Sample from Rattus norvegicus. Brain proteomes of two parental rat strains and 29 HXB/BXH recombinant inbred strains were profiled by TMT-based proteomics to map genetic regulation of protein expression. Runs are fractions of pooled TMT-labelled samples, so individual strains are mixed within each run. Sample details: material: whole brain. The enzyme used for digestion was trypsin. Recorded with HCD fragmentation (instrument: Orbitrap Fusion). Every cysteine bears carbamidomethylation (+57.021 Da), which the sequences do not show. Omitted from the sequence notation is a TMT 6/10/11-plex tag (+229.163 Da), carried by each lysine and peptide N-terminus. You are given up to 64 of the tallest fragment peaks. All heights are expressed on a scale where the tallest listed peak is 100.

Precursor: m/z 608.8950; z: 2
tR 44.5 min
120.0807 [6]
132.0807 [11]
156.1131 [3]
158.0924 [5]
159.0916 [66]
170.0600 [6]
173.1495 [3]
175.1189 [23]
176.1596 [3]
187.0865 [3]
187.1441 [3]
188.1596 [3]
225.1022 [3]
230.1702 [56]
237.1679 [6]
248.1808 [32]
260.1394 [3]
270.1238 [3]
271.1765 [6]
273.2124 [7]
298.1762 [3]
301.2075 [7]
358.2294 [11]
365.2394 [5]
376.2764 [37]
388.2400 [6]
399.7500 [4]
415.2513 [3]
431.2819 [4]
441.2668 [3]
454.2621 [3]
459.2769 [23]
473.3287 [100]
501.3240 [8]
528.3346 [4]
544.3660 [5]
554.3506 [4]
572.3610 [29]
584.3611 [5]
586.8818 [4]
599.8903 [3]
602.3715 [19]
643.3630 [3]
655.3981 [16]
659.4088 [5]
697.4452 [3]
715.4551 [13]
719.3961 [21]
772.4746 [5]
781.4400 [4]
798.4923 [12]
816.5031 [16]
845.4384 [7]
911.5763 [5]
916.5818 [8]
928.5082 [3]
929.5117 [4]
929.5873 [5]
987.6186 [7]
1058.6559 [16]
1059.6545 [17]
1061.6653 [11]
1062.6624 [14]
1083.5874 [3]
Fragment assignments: 175.1189 -> y1, 916.5818 -> y8, 301.2075 -> b1, 388.2400 -> b2, 501.3240 -> b3, 602.3715 -> b4, 715.4551 -> b5, 816.5031 -> b6, 929.5873 -> b7, 158.0924 -> y1-17, 271.1765 -> y2-17, 584.3611 -> b4-18, 697.4452 -> b5-18, 798.4923 -> b6-18, 911.5763 -> b7-18, 273.2124 -> a1, 473.3287 -> a3, 599.8903 -> p-18^2, 230.1702 -> tag ion
Best match: ASLTLTLLR - 0.99
Elemental formula: C52[13C]4H102N13[15N]O15
Error: +0.1 ppm
Matched intensity: 42%
Backbone bonds with an ion: 8 of 8
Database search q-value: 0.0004
Protein match: Intercellular adhesion molecule 5 (Icam5, D4A435)
Location: 151-159
Precursor neutral mass: 1215.775 Da